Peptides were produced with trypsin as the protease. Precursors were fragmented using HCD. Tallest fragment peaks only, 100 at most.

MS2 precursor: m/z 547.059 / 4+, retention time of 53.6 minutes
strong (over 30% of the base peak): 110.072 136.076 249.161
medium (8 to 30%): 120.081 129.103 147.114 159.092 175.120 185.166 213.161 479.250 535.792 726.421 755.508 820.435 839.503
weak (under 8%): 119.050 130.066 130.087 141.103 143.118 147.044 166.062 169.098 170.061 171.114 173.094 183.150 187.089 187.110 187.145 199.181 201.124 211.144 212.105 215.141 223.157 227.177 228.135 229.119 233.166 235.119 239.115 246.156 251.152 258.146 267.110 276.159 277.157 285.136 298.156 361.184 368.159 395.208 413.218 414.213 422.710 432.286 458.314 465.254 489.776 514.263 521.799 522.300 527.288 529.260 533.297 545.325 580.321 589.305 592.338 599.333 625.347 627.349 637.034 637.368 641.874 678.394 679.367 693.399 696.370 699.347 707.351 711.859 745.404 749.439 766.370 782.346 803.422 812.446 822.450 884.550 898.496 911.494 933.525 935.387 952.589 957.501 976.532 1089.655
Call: YLLGDHNGLLHLLVITHEK
Match probability: 0.99
Elemental formula: C101H161N27O27; Calculated monoisotopic mass: 2184.2055 Da; Intensity explained: 62%; Cleavages seen: 13 of 18; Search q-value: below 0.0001
Identified fragments: 136.076 (Imm-Y); 110.072 (Imm-H); 249.161 (a2); 129.103 (y1-H2O); 185.166 (int. LV-CO); 839.503 (y7); 726.421 (y6); 147.114 (y1); 213.161 (int. LV); 952.589 (y8); 199.181 (int. LL-CO); 277.157 (b2); 627.349 (y5); 514.263 (y4); 258.146 (y2-H2O); 143.118 (int. LG-CO); 413.218 (y3); 130.087 (y1-NH3); 171.114 (int. LG); 545.325 (y9++); 187.145 (int. IT-CO); 599.333 (y16+++); 678.394 (y12-NH3++); 637.368 (b17+++); 130.066 (y2-NH3++); 276.159 (y2); 580.321 (y15+++); 699.347 (b6); 239.115 (int. TH); 251.152 (int. LH); 637.034 (y17+++); 267.110 (int. HE); 223.157 (int. LH-CO); 227.177 (int. LL); 368.159 (int. THE); 395.208 (y3-H2O); 898.496 (y16++); 215.141 (int. IT); 1089.655 (y9)